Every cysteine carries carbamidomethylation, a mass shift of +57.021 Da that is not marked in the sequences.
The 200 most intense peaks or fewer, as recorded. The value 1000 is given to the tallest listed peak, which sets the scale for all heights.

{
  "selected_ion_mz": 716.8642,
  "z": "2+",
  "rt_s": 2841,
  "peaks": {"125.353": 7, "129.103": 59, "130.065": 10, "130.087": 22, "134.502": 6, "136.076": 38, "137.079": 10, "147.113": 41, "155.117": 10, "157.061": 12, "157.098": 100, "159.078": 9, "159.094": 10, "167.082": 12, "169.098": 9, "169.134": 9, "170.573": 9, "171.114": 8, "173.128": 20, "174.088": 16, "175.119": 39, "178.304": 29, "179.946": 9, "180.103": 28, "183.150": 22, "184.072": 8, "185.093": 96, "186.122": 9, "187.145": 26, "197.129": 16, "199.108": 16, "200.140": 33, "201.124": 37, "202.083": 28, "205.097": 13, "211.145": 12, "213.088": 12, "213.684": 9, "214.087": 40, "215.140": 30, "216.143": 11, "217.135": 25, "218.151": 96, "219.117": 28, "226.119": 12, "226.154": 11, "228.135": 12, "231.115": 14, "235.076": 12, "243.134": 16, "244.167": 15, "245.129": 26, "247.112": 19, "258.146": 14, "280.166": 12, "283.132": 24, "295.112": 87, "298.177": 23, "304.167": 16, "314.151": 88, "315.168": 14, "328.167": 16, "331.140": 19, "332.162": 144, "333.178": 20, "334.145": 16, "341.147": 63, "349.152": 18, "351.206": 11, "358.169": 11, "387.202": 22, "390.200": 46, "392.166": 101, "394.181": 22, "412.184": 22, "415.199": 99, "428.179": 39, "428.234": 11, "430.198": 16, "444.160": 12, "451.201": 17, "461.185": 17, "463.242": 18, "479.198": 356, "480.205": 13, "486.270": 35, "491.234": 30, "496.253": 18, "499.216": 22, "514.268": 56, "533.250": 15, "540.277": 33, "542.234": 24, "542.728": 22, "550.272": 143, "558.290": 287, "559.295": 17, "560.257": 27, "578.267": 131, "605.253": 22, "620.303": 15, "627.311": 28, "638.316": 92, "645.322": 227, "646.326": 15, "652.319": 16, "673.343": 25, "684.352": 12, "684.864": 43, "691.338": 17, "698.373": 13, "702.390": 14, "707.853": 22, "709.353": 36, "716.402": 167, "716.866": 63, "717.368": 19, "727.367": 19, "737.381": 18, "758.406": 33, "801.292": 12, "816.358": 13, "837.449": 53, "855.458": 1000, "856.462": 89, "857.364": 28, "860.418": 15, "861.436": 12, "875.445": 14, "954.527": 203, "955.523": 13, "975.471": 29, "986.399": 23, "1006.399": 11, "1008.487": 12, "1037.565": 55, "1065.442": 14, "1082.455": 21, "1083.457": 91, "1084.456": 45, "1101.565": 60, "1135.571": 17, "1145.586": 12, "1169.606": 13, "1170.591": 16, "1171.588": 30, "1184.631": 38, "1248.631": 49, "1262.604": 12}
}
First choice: SPFM(+15.99)VPISPAGDAK
Probability: 0.99
PTMs: oxidation on M4
Monoisotopic mass: 1431.7068 Da
Share of listed intensity explained: 72%
Cleavages seen: 12 of 13
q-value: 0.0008
Precursor neutral mass: 1431.714 Da
Residues whose order the peaks leave open: P9-A10
Explained peaks:
  129.103 y1-H2O
  130.087 y1-NH3
  147.113 y1
  157.098 a2
  167.082 b2-H2O
  169.098 int. PA
  169.134 int. VP-CO
  183.150 int. PI-CO
  185.093 b2
  197.129 int. VP
  200.140 y2-H2O
  201.124 y2-NH3
  211.145 int. PI
  217.135 int. PF-CO
  218.151 y2
  219.117 int. M(+15.99)V-CO
  226.119 int. PAG
  245.129 int. PF
  247.112 int. M(+15.99)V
  280.166 int. PIS-H2O
  295.112 int. FM(+15.99)
  298.177 int. PIS
  304.167 a3
  314.151 b3-H2O
  315.168 y3-H2O
  332.162 b3
  333.178 y3
  341.147 int. PAGD
  390.200 y4
  392.166 int. PFM(+15.99)
  394.181 int. FM(+15.99)V
  412.184 int. PAGDA
  415.199 b4-CH4SO
  428.234 y9²⁺
  451.201 a4
  461.185 b4-H2O
  479.198 b4
  480.205 b4+i
  491.234 int. PFM(+15.99)V
  514.268 b5-CH4SO
  540.277 y6-H2O
  550.272 a5
  558.290 y6
  559.295 y6+i
  560.257 b5-H2O
  578.267 b5
  627.311 y7-H2O
  645.322 y7
  646.326 y7+i
  673.343 y13²⁺
  684.864 parent-CH4SO²⁺
  707.853 parent-H2O²⁺
  716.866 parent²⁺
  717.368 parent²⁺+i
  758.406 y8
  837.449 y9-H2O
  855.458 y9
  856.462 y9+i
  954.527 y10
  955.523 y10+i
  1037.565 y11-CH4SO
  1101.565 y11
  1184.631 y12-CH4SO
  1248.631 y12

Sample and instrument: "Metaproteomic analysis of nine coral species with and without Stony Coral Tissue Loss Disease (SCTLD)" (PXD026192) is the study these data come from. The sample: organism: Diploria labyrinthiformis; material: coral nubbin (tissue with skeleton). For digestion, trypsin was used. Instrument = Orbitrap Fusion Lumos.